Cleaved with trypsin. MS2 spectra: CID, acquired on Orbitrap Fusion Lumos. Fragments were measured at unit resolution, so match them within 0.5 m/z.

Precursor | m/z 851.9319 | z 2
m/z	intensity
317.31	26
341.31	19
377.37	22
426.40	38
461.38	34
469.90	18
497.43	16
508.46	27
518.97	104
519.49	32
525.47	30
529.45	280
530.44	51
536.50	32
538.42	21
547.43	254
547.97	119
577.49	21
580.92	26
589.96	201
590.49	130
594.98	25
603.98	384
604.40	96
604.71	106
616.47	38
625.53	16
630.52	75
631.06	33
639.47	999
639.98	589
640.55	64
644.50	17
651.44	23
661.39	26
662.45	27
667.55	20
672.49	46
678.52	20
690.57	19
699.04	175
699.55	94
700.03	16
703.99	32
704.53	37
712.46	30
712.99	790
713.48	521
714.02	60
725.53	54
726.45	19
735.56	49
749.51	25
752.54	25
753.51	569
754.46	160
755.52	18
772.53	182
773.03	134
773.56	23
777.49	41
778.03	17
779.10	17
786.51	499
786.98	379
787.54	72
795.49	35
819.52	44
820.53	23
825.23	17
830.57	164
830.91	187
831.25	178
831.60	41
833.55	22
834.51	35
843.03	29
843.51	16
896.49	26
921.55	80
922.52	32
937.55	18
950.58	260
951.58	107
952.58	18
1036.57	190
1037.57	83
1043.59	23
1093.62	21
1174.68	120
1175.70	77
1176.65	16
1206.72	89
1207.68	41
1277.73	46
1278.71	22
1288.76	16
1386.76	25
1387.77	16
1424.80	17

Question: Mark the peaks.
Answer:
426.40: y(3) +FFI
950.58: y(9)
1174.68: y(11) +SH
1386.76: y(13) +PD
317.31: b(1) +[TMT6plex]-S
529.45: b(3) +PD
616.47: b(4) +S
753.51: b(5) +H
921.55: b(7) +PA
1036.57: b(8) +D
518.97: b(8)^2+
1093.62: b(9) +G
547.43: b(9)^2+
1206.72: b(10) +I
603.98: b(10)^2+
1277.73: b(11) +A
639.47: b(11)^2+
1424.80: b(12) +F
712.99: b(12)^2+
786.51: b(13)^2+ +F
735.56: b(5)-H2O
725.53: a(5)
843.03: precursor-H2O^2+
530.44: b(3) isotope
754.46: b(5) isotope
922.52: b(7) isotope
951.58: y(9) isotope
1037.57: b(8) isotope
1175.70: y(11) isotope
1207.68: b(10) isotope
1278.71: b(11) isotope
1387.77: y(13) isotope

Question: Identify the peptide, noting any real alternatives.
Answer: [TMT6plex]-SPDSHPADGIAFFI
ID confidence: 0.99
Next best: nothing close